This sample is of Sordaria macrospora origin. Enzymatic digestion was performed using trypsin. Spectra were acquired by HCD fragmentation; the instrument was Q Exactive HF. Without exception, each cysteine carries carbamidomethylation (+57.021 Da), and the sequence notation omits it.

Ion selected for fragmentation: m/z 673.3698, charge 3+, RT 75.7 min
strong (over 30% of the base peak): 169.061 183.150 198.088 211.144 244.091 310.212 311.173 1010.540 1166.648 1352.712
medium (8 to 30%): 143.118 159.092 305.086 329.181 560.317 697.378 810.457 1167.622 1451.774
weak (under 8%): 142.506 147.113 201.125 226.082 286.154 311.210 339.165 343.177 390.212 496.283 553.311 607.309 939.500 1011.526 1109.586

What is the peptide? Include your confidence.
EGGIPLVWGVAELHGLGWK (confidence 99%)

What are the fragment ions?
y1 (147.113), y3 (390.212), y5 (560.317), y6 (697.378), y7 (810.457), y8 (939.500), y9 (1010.540), y11 (1166.648), y12 (1352.712), y13 (1451.774), b3 (244.091), b2-H2O (169.061), b3-H2O (226.082), b4-H2O (339.165), internal IP-CO (183.150), internal IP (211.144), internal VW (286.154), internal PLV (310.212), internal VWG (343.177), internal PLVWG (553.311), W immonium (159.092)

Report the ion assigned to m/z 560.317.
Identity of m/z 560.317: y5 - the last 5 residues (GLGWK), charge 1+.

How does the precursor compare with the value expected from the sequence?
The calculated m/z is 673.3668, so the error is +4.5 ppm.

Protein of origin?
TauD/TfdA-like domain-containing protein (SMACR_05898, A0A8S9A128), residues 1079 to 1097.